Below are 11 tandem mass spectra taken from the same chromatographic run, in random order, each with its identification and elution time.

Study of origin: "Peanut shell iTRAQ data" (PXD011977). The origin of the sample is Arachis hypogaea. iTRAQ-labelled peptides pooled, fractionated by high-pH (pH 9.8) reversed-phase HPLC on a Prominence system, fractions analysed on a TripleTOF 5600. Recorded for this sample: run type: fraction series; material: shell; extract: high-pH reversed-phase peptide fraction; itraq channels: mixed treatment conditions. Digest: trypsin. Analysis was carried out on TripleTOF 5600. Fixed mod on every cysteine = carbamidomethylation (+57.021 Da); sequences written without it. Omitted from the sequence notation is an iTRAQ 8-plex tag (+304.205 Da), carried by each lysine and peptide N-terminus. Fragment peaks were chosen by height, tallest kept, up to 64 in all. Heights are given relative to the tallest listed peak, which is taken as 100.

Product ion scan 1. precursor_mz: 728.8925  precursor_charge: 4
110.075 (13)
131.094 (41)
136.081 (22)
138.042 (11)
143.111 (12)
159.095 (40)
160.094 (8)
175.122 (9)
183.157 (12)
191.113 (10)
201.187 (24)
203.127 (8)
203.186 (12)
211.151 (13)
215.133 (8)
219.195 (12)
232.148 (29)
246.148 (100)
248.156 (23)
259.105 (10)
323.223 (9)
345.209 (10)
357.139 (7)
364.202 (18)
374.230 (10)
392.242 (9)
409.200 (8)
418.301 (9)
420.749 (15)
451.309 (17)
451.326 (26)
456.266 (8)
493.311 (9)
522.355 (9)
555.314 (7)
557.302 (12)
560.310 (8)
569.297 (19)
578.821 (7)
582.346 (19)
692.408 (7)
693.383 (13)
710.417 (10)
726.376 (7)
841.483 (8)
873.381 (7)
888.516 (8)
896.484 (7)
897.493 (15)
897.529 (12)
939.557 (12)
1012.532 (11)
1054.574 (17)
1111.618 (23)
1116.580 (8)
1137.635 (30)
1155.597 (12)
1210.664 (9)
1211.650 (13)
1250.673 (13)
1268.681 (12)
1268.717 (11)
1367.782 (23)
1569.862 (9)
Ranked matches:
1) STPHLVDTLVMANLGYWQMK (prob. 99%)
Labelled peaks: {"b8-H2O": 1137.64, "y1": 451.33, "b10": 1367.78, "b4^2": 364.20, "b7": 1054.57, "b5^2": 420.75, "y3-NH3": 693.38, "b6": 939.56, "b9": 1268.72, "y3": 710.42, "b12": 1569.86, "b1": 392.24, "y18^2": 1210.66, "y6": 1116.58, "y3-H2O": 692.41, "y4": 896.48}
tR = 50.6 min

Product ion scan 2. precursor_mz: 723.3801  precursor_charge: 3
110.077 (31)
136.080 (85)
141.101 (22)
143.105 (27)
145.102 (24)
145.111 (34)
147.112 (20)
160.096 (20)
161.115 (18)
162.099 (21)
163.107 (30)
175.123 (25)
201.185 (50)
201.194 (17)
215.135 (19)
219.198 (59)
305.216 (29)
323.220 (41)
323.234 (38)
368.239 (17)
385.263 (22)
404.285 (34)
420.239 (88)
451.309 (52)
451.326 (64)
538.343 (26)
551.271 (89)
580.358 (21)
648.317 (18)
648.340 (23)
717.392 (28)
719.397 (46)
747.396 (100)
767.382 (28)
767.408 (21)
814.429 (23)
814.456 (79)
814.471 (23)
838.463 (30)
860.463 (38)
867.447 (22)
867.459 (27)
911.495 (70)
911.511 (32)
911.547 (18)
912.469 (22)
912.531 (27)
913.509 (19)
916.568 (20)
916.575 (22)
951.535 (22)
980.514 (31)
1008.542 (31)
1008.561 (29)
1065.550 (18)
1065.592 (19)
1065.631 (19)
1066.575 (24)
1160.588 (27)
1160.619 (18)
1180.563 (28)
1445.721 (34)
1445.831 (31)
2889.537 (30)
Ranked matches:
1) DMPVLQDGPPPGGFAPIR (prob. 99%)
Labelled peaks: {"b4": 747.40, "b2": 551.27, "b1": 420.24, "y8": 814.46, "y9": 911.51, "y10": 1008.56, "y7": 717.39, "b8": 1160.59, "b3": 648.34, "y3": 385.26, "y11": 1065.59}
tR = 30.9 min

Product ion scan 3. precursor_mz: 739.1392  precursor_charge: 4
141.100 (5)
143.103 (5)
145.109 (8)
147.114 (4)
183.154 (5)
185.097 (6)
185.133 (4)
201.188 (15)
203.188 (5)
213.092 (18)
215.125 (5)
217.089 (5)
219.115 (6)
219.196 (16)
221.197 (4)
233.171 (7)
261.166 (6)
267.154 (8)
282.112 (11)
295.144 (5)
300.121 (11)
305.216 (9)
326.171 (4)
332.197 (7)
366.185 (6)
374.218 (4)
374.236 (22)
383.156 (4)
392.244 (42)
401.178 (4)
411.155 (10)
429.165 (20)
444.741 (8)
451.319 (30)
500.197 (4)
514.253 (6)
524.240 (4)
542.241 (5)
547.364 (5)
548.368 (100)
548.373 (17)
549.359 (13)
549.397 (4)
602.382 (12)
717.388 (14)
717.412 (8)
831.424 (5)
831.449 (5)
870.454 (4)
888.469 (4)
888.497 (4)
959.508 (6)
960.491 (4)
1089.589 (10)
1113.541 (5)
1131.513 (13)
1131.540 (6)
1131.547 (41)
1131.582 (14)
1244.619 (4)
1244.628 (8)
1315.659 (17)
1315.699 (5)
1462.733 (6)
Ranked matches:
1) SPIDNGADGIAFFIAAPDSEIPK (prob. 99%)
Labelled peaks: {"b1": 392.24, "b9": 1131.55, "y1": 451.32, "y2": 548.37, "b3": 602.38, "internal PDS": 300.12, "y7": 1089.59, "b4": 717.41, "b10": 1244.63, "internal IAF": 332.20, "b7": 959.51, "b12": 1462.73, "internal PDSEI": 542.24, "b5": 831.45, "b9-H2O": 1113.54, "b11": 1315.70, "b6": 888.47, "internal PID": 326.17, "b6-H2O": 870.45}
tR = 48.2 min

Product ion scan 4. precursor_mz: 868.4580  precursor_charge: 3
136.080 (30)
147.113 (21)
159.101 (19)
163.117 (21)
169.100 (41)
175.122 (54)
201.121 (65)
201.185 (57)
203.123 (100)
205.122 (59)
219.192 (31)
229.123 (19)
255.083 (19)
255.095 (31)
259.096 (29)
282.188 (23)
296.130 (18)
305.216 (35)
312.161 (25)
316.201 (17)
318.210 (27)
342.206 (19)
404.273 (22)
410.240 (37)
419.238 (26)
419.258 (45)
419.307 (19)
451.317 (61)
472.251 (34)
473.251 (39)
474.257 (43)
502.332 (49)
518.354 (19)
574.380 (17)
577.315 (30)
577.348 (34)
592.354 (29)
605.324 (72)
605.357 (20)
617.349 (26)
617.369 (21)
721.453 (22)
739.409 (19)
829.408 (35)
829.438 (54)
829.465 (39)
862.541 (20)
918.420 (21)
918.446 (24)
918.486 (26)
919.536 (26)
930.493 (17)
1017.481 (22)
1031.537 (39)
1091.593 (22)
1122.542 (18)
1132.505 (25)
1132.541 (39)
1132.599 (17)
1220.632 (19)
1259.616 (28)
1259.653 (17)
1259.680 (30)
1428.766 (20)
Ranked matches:
1) NWPSELLDIVDSTPDDTIIR (prob. 99%)
Labelled peaks: {"b2": 605.32, "y1": 175.12, "y7": 829.44, "y4": 502.33, "b1": 419.26, "y10": 1132.54, "b6": 1031.54, "a2": 577.35, "b5": 918.45, "y5": 617.37, "b8": 1259.65, "y8": 930.49}
tR = 57.0 min

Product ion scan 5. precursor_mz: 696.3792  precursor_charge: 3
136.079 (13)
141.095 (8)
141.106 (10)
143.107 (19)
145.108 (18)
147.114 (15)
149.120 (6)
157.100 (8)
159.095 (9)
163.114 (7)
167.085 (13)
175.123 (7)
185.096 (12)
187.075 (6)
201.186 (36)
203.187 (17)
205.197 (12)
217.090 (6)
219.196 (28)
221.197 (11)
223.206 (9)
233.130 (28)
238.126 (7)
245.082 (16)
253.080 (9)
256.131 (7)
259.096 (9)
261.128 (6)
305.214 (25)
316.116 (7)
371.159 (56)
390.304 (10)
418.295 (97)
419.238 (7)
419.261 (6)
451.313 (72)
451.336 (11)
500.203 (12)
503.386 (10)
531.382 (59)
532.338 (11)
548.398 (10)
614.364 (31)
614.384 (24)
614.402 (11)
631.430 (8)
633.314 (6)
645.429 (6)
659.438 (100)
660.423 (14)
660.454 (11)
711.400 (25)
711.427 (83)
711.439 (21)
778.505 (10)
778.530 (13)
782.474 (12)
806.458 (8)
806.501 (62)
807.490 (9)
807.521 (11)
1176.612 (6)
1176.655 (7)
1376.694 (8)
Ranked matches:
1) LLQFPSADEAPYK (prob. 99%)
Labelled peaks: {"b3": 659.44, "b1": 418.30, "y1": 451.31, "b4": 806.50, "b2": 531.38, "cleaved tag": 305.21, "y2": 614.38, "y3": 711.44, "y4": 782.47, "a2": 503.39, "a1": 390.30, "internal ADE": 316.12, "internal PSA": 256.13, "b8": 1176.66}
tR = 31.9 min

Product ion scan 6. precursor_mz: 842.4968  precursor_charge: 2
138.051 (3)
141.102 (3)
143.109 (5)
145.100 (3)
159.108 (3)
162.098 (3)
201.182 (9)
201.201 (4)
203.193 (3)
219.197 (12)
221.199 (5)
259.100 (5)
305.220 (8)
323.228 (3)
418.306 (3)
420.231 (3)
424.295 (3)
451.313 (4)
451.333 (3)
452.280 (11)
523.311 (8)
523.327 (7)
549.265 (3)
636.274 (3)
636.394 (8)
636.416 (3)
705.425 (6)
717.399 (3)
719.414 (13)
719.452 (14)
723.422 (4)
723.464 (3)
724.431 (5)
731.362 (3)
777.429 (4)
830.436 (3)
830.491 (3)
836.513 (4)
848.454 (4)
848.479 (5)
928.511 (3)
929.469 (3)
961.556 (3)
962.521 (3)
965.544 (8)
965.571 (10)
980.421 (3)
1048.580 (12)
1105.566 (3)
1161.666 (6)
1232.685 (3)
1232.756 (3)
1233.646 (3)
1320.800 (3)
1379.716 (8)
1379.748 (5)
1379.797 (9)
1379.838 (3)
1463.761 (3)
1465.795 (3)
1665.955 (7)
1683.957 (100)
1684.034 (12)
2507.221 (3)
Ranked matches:
1) FALSIEPGNK (prob. 99%)
Labelled peaks: {"y4": 719.41, "y7": 1048.58, "b1": 452.28, "b6": 965.57, "b2": 523.31, "b3": 636.39, "b4-H2O": 705.43, "y8": 1161.67, "y5": 848.48, "y1": 451.31, "b5": 836.51, "b4": 723.42, "b9": 1233.65, "y6": 961.56, "y9": 1232.69}
tR = 22.8 min

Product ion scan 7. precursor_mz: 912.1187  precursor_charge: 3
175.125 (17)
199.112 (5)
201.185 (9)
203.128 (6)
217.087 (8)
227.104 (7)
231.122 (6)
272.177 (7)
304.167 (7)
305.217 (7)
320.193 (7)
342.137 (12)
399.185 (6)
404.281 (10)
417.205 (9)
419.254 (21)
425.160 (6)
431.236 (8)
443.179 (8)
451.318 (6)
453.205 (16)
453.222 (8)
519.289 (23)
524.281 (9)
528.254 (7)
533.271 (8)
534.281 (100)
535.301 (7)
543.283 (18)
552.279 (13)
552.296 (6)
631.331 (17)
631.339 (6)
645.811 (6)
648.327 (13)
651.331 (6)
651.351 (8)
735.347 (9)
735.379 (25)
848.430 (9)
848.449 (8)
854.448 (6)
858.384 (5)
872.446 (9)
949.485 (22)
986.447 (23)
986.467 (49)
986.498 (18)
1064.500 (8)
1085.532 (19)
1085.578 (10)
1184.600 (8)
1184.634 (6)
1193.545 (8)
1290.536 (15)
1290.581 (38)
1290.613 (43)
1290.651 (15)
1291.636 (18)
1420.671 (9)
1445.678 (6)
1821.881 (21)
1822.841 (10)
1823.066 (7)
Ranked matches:
1) NDPPSGNVVMEPEDTLSEGSISR (prob. 99%)
Labelled peaks: {"b2": 534.28, "y12": 1290.61, "y5": 519.29, "y9": 949.49, "b1": 419.25, "b8": 1085.53, "b7": 986.50, "b3": 631.33, "internal PPSGN": 453.21, "y6": 648.33, "internal PPSGNV": 552.28, "b6": 872.45, "internal PEDT": 443.18, "y11": 1193.55, "y8": 848.45, "y12^2": 645.81, "b6-H2O": 854.45, "b9": 1184.63}
tR = 22.0 min

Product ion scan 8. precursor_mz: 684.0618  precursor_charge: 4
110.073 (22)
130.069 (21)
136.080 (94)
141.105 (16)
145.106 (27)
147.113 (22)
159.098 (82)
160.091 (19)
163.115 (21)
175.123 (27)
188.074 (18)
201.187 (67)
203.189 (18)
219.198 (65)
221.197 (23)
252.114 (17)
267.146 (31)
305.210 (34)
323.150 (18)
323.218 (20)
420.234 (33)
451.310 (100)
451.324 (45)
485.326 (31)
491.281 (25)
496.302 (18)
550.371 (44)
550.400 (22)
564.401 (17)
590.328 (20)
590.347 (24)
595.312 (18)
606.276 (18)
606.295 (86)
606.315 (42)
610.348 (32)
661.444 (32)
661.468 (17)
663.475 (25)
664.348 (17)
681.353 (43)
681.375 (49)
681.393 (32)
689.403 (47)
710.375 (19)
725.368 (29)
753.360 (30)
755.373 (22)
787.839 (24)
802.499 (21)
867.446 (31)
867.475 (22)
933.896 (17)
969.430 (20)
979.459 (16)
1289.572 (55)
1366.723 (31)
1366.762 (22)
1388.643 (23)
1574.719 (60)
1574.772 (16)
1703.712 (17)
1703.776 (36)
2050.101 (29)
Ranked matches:
1) DADGRPDEEVADEYWANHIAR (prob. 99%)
Labelled peaks: {"b3": 606.30, "b12": 1574.72, "b9": 1289.57, "y6": 681.38, "b13": 1703.78, "cleaved tag": 305.21, "b1": 420.23, "y5": 610.35, "y7": 867.45, "b2": 491.28, "b10": 1388.64, "immonium H": 110.07, "y4": 496.30, "b14^2": 933.90, "y6-NH3": 664.35}
tR = 19.6 min

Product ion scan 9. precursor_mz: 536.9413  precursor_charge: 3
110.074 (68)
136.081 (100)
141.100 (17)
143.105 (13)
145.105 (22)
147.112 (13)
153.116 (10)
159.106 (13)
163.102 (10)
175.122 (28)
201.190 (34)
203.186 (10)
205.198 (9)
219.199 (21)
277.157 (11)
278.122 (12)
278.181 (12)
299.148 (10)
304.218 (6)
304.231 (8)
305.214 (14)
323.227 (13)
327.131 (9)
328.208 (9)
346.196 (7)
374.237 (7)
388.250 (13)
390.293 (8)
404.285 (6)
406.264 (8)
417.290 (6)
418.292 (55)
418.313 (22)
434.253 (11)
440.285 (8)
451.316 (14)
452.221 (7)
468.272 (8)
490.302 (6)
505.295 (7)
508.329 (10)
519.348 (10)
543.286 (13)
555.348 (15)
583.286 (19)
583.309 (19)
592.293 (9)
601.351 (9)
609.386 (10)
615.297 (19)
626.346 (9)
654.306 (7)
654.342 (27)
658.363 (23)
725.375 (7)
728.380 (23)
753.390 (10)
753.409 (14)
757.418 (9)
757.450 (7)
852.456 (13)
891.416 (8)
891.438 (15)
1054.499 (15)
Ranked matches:
1) LHYYLYNYR (prob. 99%)
Labelled peaks: {"immonium H": 110.07, "b1": 418.29, "y1": 175.12, "y5": 728.38, "y4": 615.30, "y7": 1054.50, "y6": 891.44, "b2": 555.35, "cleaved tag": 305.21, "b2^2": 278.18, "y3": 452.22}
tR = 21.2 min

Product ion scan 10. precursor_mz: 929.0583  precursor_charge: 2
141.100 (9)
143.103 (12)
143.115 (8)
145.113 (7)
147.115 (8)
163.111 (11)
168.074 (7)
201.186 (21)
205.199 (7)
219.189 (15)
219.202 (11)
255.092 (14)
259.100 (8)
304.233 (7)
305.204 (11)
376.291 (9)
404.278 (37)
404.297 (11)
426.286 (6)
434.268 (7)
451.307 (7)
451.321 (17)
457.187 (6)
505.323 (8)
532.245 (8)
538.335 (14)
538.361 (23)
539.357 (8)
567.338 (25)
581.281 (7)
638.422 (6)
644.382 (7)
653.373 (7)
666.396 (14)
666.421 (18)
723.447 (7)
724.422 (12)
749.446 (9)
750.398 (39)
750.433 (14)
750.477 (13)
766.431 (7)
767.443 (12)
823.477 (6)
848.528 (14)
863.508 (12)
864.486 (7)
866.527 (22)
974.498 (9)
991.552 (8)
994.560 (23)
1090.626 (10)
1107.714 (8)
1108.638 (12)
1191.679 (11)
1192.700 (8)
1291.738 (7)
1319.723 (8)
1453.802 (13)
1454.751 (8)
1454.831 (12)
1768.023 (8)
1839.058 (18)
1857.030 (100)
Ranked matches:
1) VYVTVQLPDSK (prob. 99%)
Labelled peaks: {"b1": 404.28, "b2": 567.34, "b5": 866.53, "b3": 666.42, "y1": 451.32, "b5-H2O": 848.53, "y4": 750.43, "y10": 1453.80, "y5": 863.51, "b4": 767.44, "y8": 1191.68, "y7": 1090.63, "b4-H2O": 749.45, "a1": 376.29, "b9": 1319.72, "a2": 539.36, "y6": 991.55, "y3": 653.37, "a3": 638.42}
tR = 24.4 min

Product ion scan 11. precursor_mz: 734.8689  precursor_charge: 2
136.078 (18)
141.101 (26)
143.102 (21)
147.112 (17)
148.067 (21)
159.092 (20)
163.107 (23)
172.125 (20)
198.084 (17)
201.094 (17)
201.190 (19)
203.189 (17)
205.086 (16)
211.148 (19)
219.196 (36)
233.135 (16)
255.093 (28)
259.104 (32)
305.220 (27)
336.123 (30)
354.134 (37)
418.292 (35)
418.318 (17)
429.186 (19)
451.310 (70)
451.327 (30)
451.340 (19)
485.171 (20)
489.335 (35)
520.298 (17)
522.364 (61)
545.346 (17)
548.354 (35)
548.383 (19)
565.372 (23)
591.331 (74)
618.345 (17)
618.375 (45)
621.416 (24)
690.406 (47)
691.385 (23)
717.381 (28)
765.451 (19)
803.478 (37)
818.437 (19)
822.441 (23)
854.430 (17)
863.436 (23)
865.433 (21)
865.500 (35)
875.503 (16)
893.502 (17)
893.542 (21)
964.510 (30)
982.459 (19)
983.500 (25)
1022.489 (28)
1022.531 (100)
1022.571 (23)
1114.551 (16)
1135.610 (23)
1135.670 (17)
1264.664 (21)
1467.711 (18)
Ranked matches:
1) LAEFGAELEGE (prob. 99%)
Labelled peaks: {"b7": 1022.53, "b3": 618.38, "b2": 489.34, "b1": 418.29, "a6": 865.50, "b8": 1135.61, "b9": 1264.66, "b4": 765.45, "b6": 893.50, "y2": 205.09, "b6-H2O": 875.50}
tR = 47.5 min